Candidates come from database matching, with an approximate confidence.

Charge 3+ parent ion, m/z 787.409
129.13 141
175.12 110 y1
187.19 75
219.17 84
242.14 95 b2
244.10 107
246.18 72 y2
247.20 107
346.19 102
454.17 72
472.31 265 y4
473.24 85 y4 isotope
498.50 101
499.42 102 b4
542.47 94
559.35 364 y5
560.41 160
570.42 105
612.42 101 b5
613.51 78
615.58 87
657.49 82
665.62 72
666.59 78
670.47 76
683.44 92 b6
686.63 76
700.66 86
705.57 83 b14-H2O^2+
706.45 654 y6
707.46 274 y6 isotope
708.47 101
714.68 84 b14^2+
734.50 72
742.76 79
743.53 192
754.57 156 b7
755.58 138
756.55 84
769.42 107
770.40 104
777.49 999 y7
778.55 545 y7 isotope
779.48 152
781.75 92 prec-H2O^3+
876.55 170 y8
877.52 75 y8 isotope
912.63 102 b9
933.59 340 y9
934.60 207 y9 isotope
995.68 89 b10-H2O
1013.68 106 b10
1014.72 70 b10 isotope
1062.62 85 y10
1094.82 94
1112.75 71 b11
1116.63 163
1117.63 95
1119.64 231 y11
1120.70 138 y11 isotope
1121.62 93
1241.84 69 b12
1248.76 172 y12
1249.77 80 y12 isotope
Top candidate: LKQELAASATVEGEGVAFSPEAR, confident, 99%
Monoisotopic mass: 2359.2020 Da
Intensity explained: 65%
Backbone bonds with an ion: 18 of 22
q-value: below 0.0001
From protein: LETM1 family protein (TGME49_288400, S8EWP8)
Species: Toxoplasma gondii
Order taken from the database: L1-K2, Q3-E4, S8-A9, P20-E21

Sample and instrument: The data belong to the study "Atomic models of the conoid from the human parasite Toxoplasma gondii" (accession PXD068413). The sample was prepared from Toxoplasma gondii. Proteins were subjected to digestion with trypsin. The measurements were made on Orbitrap Eclipse. MS2 resolution: low (0.5 m/z tolerance).